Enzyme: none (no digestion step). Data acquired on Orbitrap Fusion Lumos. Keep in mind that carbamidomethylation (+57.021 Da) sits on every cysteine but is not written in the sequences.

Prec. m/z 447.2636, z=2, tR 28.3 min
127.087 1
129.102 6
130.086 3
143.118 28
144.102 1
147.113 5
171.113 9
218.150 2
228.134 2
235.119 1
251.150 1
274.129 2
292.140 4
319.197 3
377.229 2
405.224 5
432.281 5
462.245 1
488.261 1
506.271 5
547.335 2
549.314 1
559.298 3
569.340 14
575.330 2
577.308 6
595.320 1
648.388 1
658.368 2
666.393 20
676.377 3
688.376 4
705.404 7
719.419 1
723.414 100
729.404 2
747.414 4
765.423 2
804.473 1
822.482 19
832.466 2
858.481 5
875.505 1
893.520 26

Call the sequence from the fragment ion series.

The neutral mass calculated from the precursor m/z 447.2636 and charge 2+ is 892.513 Da.

y ladder from the C-terminus, baseline water + proton = 19.018:
y1 147.113: +128.095 = K
y2 218.150: +71.037 = A
y3 319.197: +101.047 = T
y4 432.281: +113.084 = L/I
y5 569.340: +137.059 = H
y6 666.393: +97.053 = P
y7 723.414: +57.021 = G
y8 822.482: +99.068 = V
Taking the last y ion from MH+ leaves 71.04 = A

b ladder (N-terminus first), start = proton (1.007):
b2 171.113: +170.106 = a gap that fits A + V, or G + L/I (order open)
b3 228.134: +57.021 = G
b5 462.245: +234.111 = a gap that fits A + Y, or F + S, or H + P (order open)
b6 575.330: +113.085 = L/I
b7 676.377: +101.047 = T
b8 747.414: +71.037 = A
Mass difference, last b ion to MH+ minus H2O: 128.10 = K

Result: AVGPHLTAK, 892.513 Da (calculated). The steps do not tell L from I, so the letters chosen there are not shown by the ladders.

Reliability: very strong
Peak assignments: 129.102 = y1-18, 130.086 = y1-17, 143.118 = a2, 147.113 = y1, 171.113 = b2, 218.150 = y2, 228.134 = b3, 235.119 = PH internal, 251.150 = HL internal, 292.140 = GPH internal, 319.197 = y3, 405.224 = GPHL internal, 432.281 = y4, 462.245 = b5, 547.335 = a6, 569.340 = y5, 575.330 = b6, 648.388 = y6-18, 658.368 = b7-18, 666.393 = y6, 676.377 = b7, 705.404 = y7-18, 719.419 = a8, 723.414 = y7, 729.404 = b8-18, 747.414 = b8, 804.473 = y8-18, 822.482 = y8, 893.520 = parent